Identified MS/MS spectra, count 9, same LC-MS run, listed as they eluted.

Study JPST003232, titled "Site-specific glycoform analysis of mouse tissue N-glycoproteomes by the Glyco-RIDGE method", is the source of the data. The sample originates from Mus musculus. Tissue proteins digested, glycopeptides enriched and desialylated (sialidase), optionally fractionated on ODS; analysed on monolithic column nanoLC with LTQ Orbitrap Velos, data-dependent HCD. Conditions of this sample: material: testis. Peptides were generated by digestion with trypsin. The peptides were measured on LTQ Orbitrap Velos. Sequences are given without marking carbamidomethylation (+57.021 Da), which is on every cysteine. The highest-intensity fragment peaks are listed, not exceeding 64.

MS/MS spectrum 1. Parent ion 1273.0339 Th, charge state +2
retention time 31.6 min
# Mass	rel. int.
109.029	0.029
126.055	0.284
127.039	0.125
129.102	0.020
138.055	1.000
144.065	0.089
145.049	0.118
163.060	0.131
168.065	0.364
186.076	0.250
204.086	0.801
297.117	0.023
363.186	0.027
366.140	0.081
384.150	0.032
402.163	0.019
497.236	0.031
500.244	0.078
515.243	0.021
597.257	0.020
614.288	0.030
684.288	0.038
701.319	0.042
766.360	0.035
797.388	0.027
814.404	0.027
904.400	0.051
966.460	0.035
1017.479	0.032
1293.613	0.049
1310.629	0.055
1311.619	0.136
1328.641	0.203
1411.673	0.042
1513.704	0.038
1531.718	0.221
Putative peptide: EANSLLSN(HexNAc2Hex5)HSEK (confidence 0.90)
Peak assignments:
138.055  HexNAc fragment
204.086  HexNAc
168.065  HexNAc-2H2O
186.076  HexNAc-H2O
1531.718  Y1
1328.641  Y0
144.065  HexNAc fragment
366.140  HexHexNAc
500.244  y4
701.319  y6
684.288  y6-NH3
966.460  b9
766.360  Y1²⁺
384.150  b4-H2O
497.236  b5-H2O
614.288  y5
814.404  y7
363.186  y3
297.117  b3-H2O
515.243  b5
597.257  y5-NH3
129.102  y1-H2O
402.163  b4

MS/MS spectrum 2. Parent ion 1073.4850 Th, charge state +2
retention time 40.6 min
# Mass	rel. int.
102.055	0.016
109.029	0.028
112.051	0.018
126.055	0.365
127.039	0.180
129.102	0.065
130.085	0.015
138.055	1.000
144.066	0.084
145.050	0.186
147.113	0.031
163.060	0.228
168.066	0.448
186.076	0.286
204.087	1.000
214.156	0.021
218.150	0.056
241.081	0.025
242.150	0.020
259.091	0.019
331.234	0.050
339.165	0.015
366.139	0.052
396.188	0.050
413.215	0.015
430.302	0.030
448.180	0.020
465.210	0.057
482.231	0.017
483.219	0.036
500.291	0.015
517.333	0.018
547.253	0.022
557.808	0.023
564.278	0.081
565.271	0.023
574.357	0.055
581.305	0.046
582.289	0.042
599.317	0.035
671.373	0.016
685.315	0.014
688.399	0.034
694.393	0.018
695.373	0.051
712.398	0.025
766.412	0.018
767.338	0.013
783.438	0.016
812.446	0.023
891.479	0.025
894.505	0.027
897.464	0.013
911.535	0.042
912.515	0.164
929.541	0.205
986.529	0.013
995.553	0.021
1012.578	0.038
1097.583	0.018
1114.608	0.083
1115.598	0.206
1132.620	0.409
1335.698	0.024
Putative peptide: QLN(HexNAc2Hex5)GSVIAK (confidence 0.90)
Peak assignments:
138.055  HexNAc fragment
204.087  HexNAc
168.066  HexNAc-2H2O
1132.620  Y1
186.076  HexNAc-H2O
929.541  Y0
144.066  HexNAc fragment
129.102  y1-H2O
218.150  y2
574.357  y6
366.139  HexHexNAc
695.373  b7-NH3
396.188  b4-NH3
331.234  y3
581.305  b6-H2O
582.289  b6-NH3
483.219  b5-NH3
599.317  b6
688.399  y7
147.113  y1
430.302  y4
712.398  b7
1335.698  Y2
214.156  a2
242.150  b2
694.393  b7-H2O
766.412  b8-NH3
517.333  y5
482.231  b5-H2O
671.373  y7-NH3
783.438  b8
339.165  b3-NH3
130.085  y1-NH3
413.215  b4

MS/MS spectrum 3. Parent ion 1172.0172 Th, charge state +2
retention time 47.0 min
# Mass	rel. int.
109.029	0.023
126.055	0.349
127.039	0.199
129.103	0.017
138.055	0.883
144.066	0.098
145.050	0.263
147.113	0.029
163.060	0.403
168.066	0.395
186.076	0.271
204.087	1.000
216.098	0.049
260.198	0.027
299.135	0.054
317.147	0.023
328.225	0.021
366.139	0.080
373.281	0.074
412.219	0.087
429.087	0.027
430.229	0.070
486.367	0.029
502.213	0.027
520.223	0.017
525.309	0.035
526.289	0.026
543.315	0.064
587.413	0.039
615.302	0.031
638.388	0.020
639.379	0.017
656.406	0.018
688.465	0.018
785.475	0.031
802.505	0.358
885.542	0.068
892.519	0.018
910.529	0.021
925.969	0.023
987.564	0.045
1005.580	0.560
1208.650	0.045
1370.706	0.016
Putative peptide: N(HexNAc2Hex7)TTILLK (confidence 0.90)
Peak assignments:
204.087  HexNAc
138.055  HexNAc fragment
1005.580  Y1
168.066  HexNAc-2H2O
802.505  Y0
186.076  HexNAc-H2O
144.066  HexNAc fragment
412.219  b4-H2O
366.139  HexHexNAc
373.281  y3
430.229  b4
543.315  b5
299.135  b3-H2O
216.098  b2
1208.650  Y2
587.413  y5
525.309  b5-H2O
486.367  y4
147.113  y1
260.198  y2
526.289  b5-NH3
317.147  b3
328.225  internal TIL
638.388  b6-H2O
688.465  y6
656.406  b6
639.379  b6-NH3
129.103  y1-H2O
1370.706  Y3

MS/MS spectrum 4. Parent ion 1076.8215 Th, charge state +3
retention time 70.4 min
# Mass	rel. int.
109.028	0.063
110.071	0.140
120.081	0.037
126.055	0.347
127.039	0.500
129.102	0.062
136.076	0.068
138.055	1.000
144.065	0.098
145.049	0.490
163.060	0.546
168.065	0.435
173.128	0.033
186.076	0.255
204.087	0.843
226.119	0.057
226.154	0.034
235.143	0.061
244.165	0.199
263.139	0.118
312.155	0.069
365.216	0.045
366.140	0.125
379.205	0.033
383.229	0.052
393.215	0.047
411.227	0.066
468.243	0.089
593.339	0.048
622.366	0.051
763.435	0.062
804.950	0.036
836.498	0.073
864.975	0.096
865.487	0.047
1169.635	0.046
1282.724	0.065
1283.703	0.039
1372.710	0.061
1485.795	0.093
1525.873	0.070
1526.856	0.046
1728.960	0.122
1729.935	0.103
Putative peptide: VYLSN(HexNAc2Hex8)ITLQHIPK (confidence 0.90)
Peak assignments:
138.055  HexNAc fragment
204.087  HexNAc
168.065  HexNAc-2H2O
186.076  HexNAc-H2O
244.165  y2
110.071  immonium H
366.140  HexHexNAc
1728.960  Y1
263.139  b2
144.065  HexNAc fragment
864.975  Y1²⁺
836.498  y7
1525.873  Y0
136.076  immonium Y
1282.724  b11
129.102  y1-H2O
763.435  Y0²⁺
235.143  a2
622.366  y5
1169.635  b10
226.154  y2-H2O

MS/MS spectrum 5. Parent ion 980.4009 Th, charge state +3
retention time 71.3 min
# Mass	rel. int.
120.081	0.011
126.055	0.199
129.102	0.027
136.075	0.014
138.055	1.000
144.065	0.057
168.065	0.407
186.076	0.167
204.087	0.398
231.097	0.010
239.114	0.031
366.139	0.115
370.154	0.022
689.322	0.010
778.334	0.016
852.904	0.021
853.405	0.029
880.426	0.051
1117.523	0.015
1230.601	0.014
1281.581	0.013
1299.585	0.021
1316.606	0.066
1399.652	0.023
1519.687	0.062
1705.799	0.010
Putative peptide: THMFN(HexNAc4Hex5)FTSGFK (confidence 0.90)
Peak assignments:
138.055  HexNAc fragment
168.065  HexNAc-2H2O
204.087  HexNAc
186.076  HexNAc-H2O
366.139  HexHexNAc
1316.606  Y0
1519.687  Y1
144.065  HexNAc fragment
239.114  b2
129.102  y1-H2O
370.154  b3
778.334  b6
120.081  immonium F

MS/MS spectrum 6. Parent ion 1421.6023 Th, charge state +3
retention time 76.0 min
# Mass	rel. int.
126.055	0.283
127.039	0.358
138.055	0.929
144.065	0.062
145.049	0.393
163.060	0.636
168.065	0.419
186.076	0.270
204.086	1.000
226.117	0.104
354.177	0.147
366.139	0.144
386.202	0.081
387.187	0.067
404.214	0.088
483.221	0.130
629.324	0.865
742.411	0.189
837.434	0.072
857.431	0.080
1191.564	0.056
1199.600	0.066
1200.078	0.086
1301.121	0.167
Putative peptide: YRAEFAVAN(HexNAc2Hex9)DTGFVDIPQQEK (confidence 0.90)
Peak assignments:
204.086  HexNAc
138.055  HexNAc fragment
629.324  y5
168.065  HexNAc-2H2O
186.076  HexNAc-H2O
742.411  y6
1301.121  Y1²⁺
354.177  internal PQQ
366.139  HexHexNAc
483.221  internal PQQE
226.117  internal PQ
404.214  y3
386.202  y3-H2O
857.431  y7
837.434  b7
387.187  y3-NH3
1199.600  Y0²⁺
144.065  HexNAc fragment

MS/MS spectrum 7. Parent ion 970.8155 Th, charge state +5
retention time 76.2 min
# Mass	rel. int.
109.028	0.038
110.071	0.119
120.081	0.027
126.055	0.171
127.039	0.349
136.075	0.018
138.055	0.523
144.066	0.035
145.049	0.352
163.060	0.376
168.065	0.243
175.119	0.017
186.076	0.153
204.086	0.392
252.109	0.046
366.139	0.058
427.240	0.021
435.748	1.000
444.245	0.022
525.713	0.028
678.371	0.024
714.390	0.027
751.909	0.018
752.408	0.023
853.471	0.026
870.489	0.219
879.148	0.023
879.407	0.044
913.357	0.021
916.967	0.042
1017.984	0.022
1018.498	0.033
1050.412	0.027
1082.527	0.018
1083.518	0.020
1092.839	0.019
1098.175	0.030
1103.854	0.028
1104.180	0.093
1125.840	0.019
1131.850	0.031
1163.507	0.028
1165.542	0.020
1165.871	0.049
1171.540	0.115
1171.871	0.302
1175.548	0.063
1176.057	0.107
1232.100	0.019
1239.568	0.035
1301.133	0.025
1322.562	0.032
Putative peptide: HNN(HexNAc2Hex7)DTQHIWESDSNEFSVIADPRGNTLGR (confidence 0.90)
Peak assignments:
435.748  y8²⁺
138.055  HexNAc fragment
204.086  HexNAc
1171.871  Y1³⁺ iso1
168.065  HexNAc-2H2O
870.489  y8
186.076  HexNAc-H2O
110.071  immonium H
1171.540  Y1³⁺
1176.057  y21²⁺ iso1
1104.180  Y0³⁺ iso1
1175.548  y21²⁺
366.139  HexHexNAc
252.109  b2
916.967  y17²⁺
144.066  HexNAc fragment
1103.854  Y0³⁺
120.081  immonium F
853.471  y8-NH3
678.371  y13²⁺
752.408  y14²⁺ iso1
1017.984  y19²⁺
427.240  y8-NH3²⁺
1232.100  y22²⁺
1082.527  y20²⁺
751.909  y14²⁺
175.119  y1

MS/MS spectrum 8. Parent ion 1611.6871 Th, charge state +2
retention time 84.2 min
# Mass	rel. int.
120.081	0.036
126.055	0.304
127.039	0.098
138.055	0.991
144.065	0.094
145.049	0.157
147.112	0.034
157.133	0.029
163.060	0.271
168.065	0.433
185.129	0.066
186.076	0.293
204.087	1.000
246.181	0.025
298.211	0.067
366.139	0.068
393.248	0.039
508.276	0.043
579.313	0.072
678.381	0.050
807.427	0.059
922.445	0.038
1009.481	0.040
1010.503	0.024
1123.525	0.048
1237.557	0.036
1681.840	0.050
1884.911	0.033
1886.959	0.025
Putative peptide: ALLFN(HexNAc2Hex7)NSDEVADFVK (confidence 0.90)
Peak assignments:
204.087  HexNAc
138.055  HexNAc fragment
168.065  HexNAc-2H2O
186.076  HexNAc-H2O
144.065  HexNAc fragment
579.313  y5
366.139  HexHexNAc
298.211  b3
185.129  b2
807.427  y7
1681.840  Y0
678.381  y6
1123.525  y10
508.276  y4
1009.481  y9
393.248  y3
922.445  y8
1237.557  y11
120.081  immonium F
147.112  y1
1884.911  Y1
157.133  a2
246.181  y2

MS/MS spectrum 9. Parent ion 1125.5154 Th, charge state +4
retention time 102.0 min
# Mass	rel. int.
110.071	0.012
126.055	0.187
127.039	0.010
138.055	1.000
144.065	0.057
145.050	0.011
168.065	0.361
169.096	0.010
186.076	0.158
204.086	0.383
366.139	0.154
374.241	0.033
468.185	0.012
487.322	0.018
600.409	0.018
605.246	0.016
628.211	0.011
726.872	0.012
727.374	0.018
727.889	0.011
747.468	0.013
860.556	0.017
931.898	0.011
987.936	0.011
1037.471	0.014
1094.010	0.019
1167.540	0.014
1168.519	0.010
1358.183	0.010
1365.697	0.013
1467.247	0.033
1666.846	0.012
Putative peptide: NSHECPLDRNSSNFLVLFLINIK, glycosylated (about 1769 Da of glycan, composition uncertain) (confidence 0.90)
Peak assignments:
138.055  HexNAc fragment
204.086  HexNAc
168.065  HexNAc-2H2O
186.076  HexNAc-H2O
366.139  HexHexNAc
144.065  HexNAc fragment
374.241  y3
1467.247  Y1²⁺
487.322  y4
600.409  y5
860.556  y7
747.468  y6
1365.697  Y0²⁺
110.071  immonium H
468.185  b4
628.211  b5